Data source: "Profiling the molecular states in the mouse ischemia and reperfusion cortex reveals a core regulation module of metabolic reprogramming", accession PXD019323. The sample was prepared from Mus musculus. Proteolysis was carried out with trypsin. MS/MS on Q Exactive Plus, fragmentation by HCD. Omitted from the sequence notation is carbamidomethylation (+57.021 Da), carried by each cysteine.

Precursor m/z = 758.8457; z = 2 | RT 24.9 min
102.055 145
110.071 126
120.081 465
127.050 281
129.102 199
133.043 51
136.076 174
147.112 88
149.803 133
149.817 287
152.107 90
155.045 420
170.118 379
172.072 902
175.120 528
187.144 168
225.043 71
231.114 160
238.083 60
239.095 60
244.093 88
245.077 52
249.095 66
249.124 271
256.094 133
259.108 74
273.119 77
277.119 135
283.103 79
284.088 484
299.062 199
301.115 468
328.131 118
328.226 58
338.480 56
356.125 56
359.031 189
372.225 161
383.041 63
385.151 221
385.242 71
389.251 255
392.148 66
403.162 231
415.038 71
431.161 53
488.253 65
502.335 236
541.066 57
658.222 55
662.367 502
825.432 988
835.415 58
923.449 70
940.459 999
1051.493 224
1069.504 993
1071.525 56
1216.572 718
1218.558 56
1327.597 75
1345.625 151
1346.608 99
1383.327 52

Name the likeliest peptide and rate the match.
{"GNEFEDYCLK[hydroxyisobutyryl]R": 0.90}

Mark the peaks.
imm. E 102.055, imm. F 120.081, imm. C(cam) 133.043, imm. Y 136.076, b2-NH3 155.045, b2 172.072, y1 175.120, internal NE 244.093, internal ED 245.077, internal EF-CO 249.124, internal EF-H2O 259.108, a3 273.119, internal EF 277.119, b3-H2O 283.103, b3-NH3 284.088, b3 301.115, internal LK[hydroxyisobutyryl] 328.226, y2-NH3 372.225, y2 389.251, internal FED 392.148, b4-NH3 431.161, internal CLK[hydroxyisobutyryl] 488.253, y3 502.335, y4 662.367, y5 825.432, y6 940.459, y7-H2O 1051.493, y7 1069.504, y8 1216.572, y9-H2O 1327.597, y9 1345.625

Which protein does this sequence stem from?
Probable ATP-dependent RNA helicase DDX6 (Ddx6, P54823), residues 95 to 105.

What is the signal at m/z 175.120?
You are looking at y1 at m/z 175.120, which corresponds to the last residue (R), charge 1+.

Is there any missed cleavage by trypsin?
No.

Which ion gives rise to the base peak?
For m/z 940.459, the assignment is y6: the last 6 residues (DYCLKR), charge 1+.